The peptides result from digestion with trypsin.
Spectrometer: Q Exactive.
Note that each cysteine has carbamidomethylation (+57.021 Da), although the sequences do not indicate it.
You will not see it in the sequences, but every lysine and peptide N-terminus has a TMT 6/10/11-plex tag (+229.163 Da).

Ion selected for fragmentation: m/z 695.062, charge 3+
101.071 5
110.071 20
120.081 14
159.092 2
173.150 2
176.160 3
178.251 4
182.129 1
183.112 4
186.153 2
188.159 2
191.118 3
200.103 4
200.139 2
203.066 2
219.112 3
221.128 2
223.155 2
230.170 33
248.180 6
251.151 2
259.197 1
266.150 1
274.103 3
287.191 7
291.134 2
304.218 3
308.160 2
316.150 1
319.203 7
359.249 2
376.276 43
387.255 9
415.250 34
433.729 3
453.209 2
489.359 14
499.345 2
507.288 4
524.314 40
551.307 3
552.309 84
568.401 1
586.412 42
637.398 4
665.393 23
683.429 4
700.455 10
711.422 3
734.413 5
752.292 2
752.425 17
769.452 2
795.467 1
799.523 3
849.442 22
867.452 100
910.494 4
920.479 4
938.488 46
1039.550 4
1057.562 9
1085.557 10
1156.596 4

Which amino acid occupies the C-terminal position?
Residue: lysine (K).

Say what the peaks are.
376.276: y1 +K, 489.359: y2 +L, 586.412: y3 +P, 700.455: y4 +N, 799.523: y5 +V, 287.191: b1 +G, 415.250: b2 +Q, 552.309: b3 +H, 665.393: b4 +L, 752.425: b5 +S, 867.452: b6 +D, 938.488: b7 +A, 1085.557: b8 +F, 1156.596: b9 +A, 359.249: y1-NH3, 568.401: y3-H2O, 683.429: y4-NH3, 734.413: b5-H2O, 849.442: b6-H2O, 920.479: b7-H2O, 259.197: a1, 387.255: a2, 524.314: a3, 637.398: a4, 910.494: a7, 1057.562: a8, 191.118: internal-AF-CO, 200.103: internal-AQ, 203.066: internal-SD, 219.112: internal-AF, 223.155: internal-HL-CO, 251.151: internal-HL, 274.103: internal-SDA, 316.150: internal-LSD, 453.209: internal-HLSD, 101.071: imm Q, 110.071: imm H, 120.081: imm F, 230.170: intact tag

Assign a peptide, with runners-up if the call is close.
GQHLSDAFAQVNPLK
Conf.: 99%

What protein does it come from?
Glutathione S-transferase theta-1 (GSTT1, P30711), residues 38 to 52.

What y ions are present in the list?
y1, y2, y3, y4 and y5.

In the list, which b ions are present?
b1, b2, b3, b4, b5, b6, b7, b8 and b9.

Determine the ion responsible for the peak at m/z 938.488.
What appears at m/z 938.488 is b7, namely the first 7 residues (GQHLSDA), charge 1+.